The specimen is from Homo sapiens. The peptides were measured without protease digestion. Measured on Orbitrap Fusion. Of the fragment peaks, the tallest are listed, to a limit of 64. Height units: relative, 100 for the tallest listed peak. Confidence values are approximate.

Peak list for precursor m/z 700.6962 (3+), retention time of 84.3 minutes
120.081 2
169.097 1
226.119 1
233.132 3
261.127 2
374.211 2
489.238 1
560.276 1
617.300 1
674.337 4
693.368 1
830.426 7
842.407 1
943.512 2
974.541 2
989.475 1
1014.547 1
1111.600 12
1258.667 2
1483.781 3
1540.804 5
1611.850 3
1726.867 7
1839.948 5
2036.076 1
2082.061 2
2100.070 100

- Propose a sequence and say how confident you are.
  M[Oxidation]LLDAGPQFPAIGVGSFARH - 0.99

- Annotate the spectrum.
  120.081 (immonium F) | 226.119 (AGP internal) | 233.132 (a2) | 261.127 (b2) | 374.211 (b3) | 489.238 (b4) | 560.276 (b5) | 617.300 (b6) | 674.337 (y6) | 830.426 (y8) | 842.407 (b8) | 943.512 (y9) | 989.475 (b9) | 1014.547 (y10) | 1111.600 (y11) | 1258.667 (y12) | 1540.804 (y15) | 1611.850 (y16) | 1726.867 (y17) | 1839.948 (y18) | 2100.070 (prec)

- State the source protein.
  Zinc finger protein ZIC 2 (ZIC2, O95409), residues 1 to 20.

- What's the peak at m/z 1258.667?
  m/z 1258.667 is y12: the last 12 residues (FPAIGVGSFARH), charge 1+.

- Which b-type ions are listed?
  b2, b3, b4, b5, b6, b8 and b9.

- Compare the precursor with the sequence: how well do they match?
  Error in ppm: +2.2 (calculated m/z 700.6947).